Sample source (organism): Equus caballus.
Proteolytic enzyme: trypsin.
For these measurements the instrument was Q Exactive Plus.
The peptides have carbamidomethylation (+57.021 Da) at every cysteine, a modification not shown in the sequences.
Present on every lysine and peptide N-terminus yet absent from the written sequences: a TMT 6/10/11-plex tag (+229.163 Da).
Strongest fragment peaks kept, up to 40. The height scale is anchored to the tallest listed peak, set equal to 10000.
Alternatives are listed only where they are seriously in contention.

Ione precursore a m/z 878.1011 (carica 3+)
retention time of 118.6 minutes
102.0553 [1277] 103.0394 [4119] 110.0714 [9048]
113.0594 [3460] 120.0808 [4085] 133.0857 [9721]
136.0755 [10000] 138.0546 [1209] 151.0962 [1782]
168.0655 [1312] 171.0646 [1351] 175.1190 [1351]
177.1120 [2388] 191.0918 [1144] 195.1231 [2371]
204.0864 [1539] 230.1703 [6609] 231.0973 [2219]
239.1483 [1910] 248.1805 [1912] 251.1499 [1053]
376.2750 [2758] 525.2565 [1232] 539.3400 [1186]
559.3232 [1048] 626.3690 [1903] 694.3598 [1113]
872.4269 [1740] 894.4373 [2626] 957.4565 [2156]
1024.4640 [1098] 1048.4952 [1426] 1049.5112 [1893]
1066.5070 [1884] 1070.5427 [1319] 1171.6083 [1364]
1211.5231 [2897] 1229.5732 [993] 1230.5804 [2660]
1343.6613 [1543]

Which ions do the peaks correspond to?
[(376.2750, "y1 +K"), (539.3400, "y2 +Y"), (626.3690, "y3 +S"), (957.4565, "y6 +SED"), (1070.5427, "y7 +L"), (1171.6083, "y8 +T"), (694.3598, "b4"), (894.4373, "b6 +EA"), (1211.5231, "b9 +MAD"), (872.4269, "p-NH3^3"), (251.1499, "internal-LH"), (102.0553, "immonium E"), (110.0714, "immonium H"), (120.0808, "immonium F"), (136.0755, "immonium Y"), (230.1703, "cleaved tag")]

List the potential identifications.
{"TTFDEAMADLHTLSEDSYK": "99%"}

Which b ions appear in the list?
b4, b6 and b9.

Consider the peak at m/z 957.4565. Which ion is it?
m/z 957.4565: y6, the last 6 residues (SEDSYK), charge 1+.

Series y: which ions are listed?
y1, y2, y3, y6, y7 and y8.

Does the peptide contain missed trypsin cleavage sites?
Missed cleavages: none.